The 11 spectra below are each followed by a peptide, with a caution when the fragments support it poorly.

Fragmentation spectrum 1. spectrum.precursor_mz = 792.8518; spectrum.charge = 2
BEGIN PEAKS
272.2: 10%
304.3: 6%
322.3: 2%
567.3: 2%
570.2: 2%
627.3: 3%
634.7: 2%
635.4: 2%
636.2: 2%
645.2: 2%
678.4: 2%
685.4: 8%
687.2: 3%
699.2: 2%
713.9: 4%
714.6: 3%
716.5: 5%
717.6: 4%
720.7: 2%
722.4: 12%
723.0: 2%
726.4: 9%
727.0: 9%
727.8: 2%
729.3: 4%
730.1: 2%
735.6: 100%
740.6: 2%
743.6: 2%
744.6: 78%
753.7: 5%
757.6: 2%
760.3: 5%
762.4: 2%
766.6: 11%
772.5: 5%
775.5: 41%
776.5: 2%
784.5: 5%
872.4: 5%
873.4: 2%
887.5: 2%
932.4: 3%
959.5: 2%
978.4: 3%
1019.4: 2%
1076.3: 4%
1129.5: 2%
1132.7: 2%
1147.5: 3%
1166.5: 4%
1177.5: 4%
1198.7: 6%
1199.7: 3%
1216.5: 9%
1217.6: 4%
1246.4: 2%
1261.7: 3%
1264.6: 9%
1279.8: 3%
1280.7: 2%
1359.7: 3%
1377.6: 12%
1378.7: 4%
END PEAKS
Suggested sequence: GS[Phospho]AC[Carbamidomethyl]ESFLSKVYR via the M+1 peak (weak)
Precursor neutral mass: 1583.689 Da (M+1 peak)
Assignments: 567.3 b5-H2O, 635.4 y5-NH3, 932.4 b8, 1019.4 b9, 1129.5 b10-H2O, 1147.5 b10, 1246.4 b11, 1359.7 y11

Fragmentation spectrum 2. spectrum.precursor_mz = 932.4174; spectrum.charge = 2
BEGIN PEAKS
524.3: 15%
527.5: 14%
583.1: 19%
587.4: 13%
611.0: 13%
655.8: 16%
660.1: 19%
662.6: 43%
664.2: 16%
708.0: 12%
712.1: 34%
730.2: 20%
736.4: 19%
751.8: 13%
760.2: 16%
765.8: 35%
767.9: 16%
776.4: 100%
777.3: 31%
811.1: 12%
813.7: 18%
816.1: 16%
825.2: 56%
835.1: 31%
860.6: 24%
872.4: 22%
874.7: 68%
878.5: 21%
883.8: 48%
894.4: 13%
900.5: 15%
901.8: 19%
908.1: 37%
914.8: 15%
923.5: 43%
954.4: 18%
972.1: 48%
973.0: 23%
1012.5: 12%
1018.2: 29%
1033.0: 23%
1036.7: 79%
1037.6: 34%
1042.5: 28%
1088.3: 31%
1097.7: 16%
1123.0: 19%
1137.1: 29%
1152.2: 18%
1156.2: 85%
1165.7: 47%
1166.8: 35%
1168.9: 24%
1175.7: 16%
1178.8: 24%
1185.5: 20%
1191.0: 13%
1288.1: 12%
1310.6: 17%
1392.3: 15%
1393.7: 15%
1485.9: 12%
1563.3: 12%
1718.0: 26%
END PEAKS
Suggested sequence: TS[Phospho]SDDIELFNTDSLVK (weak); or TSS[Phospho]DDIELFNTDSLVK (very weak); or T[Phospho]SSDDIELFNTDSLVK (very weak)
Positional isomers that this scan does not fully resolve.
Precursor neutral mass: 1862.820 Da
Assignments, assuming the first: 662.6 y6, 730.2 b7-H3PO4, 776.4 y7, 777.3 y7 M+1, 883.8 precursor-H3PO4^2, 1036.7 y9, 1037.6 y9 M+1, 1088.3 b9, 1165.7 y10, 1166.8 y10 M+1, 1185.5 b10-NH3, 1393.7 y12

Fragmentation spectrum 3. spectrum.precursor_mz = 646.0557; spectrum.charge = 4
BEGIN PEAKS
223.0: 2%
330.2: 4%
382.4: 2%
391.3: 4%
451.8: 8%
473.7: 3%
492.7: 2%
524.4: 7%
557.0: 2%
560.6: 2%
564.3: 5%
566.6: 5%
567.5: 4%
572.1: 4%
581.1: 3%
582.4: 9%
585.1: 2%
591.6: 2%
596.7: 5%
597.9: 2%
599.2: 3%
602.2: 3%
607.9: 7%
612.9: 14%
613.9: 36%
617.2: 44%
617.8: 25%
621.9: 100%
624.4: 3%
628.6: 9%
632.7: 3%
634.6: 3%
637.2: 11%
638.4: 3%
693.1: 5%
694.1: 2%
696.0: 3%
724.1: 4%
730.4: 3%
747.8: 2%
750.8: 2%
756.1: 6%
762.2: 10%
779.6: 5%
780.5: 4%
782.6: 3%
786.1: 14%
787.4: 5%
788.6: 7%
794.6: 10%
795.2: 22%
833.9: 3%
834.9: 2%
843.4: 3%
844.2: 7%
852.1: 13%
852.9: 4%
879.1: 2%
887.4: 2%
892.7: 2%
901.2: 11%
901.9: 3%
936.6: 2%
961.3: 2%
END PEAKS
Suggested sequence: AENGKTADS[Phospho]DKEETEDAKPLKPK (moderate); or AENGKT[Phospho]ADSDKEETEDAKPLKPK (very weak)
Positional isomers that this scan does not fully resolve.
Precursor neutral mass: 2580.194 Da
Assignments, assuming the first: 582.4 y5, 621.9 precursor-H3PO4^4, 628.6 y11^2, 787.4 b8, 794.6 b15-H3PO4^2 or y21^3, 843.4 b15^2, 852.1 b16-H3PO4^2, 887.4 b17-H3PO4^2, 901.2 b16^2

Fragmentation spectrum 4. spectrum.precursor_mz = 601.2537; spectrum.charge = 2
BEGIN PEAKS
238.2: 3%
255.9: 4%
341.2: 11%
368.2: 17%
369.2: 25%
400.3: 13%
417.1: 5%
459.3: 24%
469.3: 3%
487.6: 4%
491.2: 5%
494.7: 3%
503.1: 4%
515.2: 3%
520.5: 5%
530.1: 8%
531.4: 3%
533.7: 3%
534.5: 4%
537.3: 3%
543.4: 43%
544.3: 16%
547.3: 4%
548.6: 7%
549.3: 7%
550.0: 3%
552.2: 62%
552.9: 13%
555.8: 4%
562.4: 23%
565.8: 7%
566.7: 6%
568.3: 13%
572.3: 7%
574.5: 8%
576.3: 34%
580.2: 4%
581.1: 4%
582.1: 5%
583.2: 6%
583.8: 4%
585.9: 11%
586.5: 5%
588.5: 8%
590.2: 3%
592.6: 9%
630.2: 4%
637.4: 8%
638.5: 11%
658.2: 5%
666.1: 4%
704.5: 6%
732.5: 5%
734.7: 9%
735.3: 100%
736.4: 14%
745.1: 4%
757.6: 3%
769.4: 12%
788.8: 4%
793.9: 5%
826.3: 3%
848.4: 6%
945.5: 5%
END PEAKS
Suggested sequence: VSS[Phospho]LPGT[Phospho]PQR (weak); or VS[Phospho]SLPGT[Phospho]PQR (very weak)
Positional isomers that this scan does not fully resolve.
Precursor neutral mass: 1200.493 Da
Assignments, assuming the first: 368.2 y6^2, 369.2 b4-H3PO4, 400.3 y3, 459.3 y8-H3PO4^2, 552.2 precursor-H3PO4^2, 592.6 precursor-H2O^2, 637.4 y6-H3PO4, 638.5 y5, 704.5 b7-H3PO4, 735.3 y6, 736.4 y6 M+1, 848.4 y7

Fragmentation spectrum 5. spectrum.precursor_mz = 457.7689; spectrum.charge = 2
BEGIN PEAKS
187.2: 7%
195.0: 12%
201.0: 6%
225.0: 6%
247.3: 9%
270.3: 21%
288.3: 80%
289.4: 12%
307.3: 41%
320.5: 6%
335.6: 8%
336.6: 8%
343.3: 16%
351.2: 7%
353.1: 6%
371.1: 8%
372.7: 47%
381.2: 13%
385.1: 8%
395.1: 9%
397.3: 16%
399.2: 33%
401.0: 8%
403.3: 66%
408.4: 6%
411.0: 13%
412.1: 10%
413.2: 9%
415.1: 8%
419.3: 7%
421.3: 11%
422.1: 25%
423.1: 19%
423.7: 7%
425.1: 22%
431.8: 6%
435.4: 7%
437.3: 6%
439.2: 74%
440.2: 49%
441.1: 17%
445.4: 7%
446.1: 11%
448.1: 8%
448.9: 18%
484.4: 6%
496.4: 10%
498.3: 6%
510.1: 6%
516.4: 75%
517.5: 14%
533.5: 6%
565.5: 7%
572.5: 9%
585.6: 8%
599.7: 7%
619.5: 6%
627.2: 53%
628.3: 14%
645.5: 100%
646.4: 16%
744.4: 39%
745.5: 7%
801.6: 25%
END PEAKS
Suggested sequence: LGVELDLR (strong)
Modifications: none
Mass error: -0.0 ppm
Precursor neutral mass: 913.523 Da
Assignments: 270.3 b3, 288.3 y2, 372.7 y6^2, 399.2 b4, 403.3 y3, 448.9 precursor-H2O^2, 484.4 a5, 498.3 y4-H2O, 516.4 y4, 517.5 y4 M+1, 645.5 y5, 646.4 y5 M+1, 744.4 y6, 745.5 y6 M+1, 801.6 y7

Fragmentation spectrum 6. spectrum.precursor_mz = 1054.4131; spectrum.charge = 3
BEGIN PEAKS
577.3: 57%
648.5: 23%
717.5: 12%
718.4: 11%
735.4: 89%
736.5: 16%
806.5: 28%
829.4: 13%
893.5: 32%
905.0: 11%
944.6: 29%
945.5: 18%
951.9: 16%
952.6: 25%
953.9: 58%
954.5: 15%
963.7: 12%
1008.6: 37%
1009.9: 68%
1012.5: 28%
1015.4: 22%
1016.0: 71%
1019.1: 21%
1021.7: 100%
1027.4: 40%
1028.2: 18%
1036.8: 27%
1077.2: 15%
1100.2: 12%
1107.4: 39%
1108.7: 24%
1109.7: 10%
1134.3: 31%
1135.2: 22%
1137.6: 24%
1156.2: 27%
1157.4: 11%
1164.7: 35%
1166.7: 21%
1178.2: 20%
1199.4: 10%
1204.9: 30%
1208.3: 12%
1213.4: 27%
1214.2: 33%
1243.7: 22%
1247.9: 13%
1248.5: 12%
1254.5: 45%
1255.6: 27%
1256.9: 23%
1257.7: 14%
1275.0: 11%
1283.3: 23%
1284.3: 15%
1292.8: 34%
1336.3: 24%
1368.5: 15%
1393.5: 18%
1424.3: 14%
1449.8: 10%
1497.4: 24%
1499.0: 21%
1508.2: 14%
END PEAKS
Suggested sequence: unknown
Precursor neutral mass: 3160.217 Da

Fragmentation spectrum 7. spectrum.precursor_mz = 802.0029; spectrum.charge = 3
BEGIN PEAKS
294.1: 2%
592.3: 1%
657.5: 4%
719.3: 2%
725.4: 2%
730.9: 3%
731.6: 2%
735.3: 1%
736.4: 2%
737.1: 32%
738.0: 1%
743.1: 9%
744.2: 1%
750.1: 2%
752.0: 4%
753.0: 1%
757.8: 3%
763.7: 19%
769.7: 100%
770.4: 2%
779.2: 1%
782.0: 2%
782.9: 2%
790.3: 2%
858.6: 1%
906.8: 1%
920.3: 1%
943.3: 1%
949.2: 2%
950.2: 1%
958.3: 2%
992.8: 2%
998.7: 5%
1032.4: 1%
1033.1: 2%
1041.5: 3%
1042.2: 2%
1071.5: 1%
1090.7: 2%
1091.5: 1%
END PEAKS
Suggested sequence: SHS[Phospho]QTFS[Phospho]RPLGHSDDTSASVK (very weak); or SHS[Phospho]QT[Phospho]FSRPLGHSDDTSASVK (very weak); or SHS[Phospho]QTFSRPLGHS[Phospho]DDTSASVK (very weak)
Positional isomers that this scan does not fully resolve.
Precursor neutral mass: 2402.987 Da
Assignments, assuming the first: 657.5 y13^2, 743.1 b13-H3PO4^2, 769.7 precursor-H3PO4^3, 782.9 b13-H2O^2, 958.3 y18-H3PO4^2, 1041.5 y19-H3PO4^2

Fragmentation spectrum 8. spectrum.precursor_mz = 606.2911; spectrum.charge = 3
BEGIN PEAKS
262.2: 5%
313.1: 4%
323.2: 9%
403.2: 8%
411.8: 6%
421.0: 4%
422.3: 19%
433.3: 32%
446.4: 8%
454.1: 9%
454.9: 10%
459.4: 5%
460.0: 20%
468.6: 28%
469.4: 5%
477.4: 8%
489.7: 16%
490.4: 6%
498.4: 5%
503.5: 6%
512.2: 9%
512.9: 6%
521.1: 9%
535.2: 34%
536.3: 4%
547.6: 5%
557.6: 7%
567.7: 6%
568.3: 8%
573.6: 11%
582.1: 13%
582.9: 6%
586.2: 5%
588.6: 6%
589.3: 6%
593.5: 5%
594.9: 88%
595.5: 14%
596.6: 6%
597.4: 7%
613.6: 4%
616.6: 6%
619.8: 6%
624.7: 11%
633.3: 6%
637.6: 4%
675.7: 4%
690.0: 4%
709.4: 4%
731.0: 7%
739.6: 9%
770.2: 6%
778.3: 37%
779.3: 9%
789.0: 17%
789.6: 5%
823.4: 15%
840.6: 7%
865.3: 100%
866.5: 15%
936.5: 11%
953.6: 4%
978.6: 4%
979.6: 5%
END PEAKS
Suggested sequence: no peptide assigned
Precursor neutral mass: 1815.851 Da

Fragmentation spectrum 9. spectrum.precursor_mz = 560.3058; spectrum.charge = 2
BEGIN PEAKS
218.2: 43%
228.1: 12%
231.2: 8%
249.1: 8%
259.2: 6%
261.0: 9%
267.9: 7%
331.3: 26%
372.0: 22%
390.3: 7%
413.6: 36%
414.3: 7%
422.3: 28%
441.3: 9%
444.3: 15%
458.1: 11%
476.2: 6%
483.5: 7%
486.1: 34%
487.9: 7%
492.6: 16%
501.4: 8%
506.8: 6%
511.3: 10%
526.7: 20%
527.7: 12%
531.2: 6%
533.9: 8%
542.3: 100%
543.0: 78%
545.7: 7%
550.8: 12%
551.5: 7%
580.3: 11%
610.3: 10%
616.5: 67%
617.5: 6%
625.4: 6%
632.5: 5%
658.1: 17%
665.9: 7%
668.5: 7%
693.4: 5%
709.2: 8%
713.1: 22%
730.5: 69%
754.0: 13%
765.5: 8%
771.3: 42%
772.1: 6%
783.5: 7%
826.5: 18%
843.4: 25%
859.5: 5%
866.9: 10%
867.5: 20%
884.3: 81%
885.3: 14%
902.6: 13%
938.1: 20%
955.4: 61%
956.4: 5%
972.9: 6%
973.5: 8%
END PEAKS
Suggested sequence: EFLNGDLIAK (strong)
Modifications: none
Mass error: -0.1 ppm
Precursor neutral mass: 1118.597 Da
Assignments: 218.2 y2, 249.1 a2, 259.2 b2-H2O, 331.3 y3, 390.3 b3, 422.3 y8^2, 444.3 y4, 476.2 a4, 616.5 y6, 617.5 y6 M+1, 730.5 y7, 826.5 y8-NH3, 902.6 b8, 973.5 b9

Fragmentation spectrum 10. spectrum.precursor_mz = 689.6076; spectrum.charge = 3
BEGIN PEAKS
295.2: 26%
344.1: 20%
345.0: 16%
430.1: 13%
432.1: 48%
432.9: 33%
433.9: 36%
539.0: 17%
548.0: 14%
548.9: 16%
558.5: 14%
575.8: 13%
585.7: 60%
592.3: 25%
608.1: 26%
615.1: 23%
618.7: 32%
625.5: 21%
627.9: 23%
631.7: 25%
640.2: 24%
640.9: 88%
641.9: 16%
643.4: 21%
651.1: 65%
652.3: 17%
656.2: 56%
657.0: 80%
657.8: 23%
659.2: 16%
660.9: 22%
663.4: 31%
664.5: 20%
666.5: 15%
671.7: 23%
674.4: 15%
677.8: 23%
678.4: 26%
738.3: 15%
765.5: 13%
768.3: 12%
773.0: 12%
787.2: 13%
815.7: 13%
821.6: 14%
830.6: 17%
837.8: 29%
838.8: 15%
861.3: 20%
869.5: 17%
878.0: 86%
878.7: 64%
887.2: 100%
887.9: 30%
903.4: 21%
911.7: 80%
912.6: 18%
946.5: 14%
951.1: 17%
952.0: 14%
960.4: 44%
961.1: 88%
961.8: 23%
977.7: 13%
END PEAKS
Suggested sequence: no reliable match
Precursor neutral mass: 2065.801 Da

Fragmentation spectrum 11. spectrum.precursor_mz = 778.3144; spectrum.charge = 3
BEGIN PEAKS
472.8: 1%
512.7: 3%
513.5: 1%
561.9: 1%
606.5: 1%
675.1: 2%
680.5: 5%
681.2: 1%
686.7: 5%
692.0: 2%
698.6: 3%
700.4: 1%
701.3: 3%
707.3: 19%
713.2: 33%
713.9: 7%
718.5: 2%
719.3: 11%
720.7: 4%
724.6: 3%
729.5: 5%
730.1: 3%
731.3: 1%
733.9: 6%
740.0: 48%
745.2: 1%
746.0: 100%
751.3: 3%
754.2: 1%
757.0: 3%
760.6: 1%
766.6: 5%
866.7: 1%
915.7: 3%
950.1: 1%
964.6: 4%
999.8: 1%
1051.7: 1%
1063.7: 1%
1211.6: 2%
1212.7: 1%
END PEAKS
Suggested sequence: unknown
Precursor neutral mass: 2331.921 Da

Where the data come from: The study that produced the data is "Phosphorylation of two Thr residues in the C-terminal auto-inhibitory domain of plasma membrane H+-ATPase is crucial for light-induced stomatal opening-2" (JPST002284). The analysed material came from Arabidopsis thaliana. Enzymatic digestion was performed using trypsin. Acquisition instrument: LTQ Orbitrap. Fragment masses are of low resolution, good to about 0.5 m/z.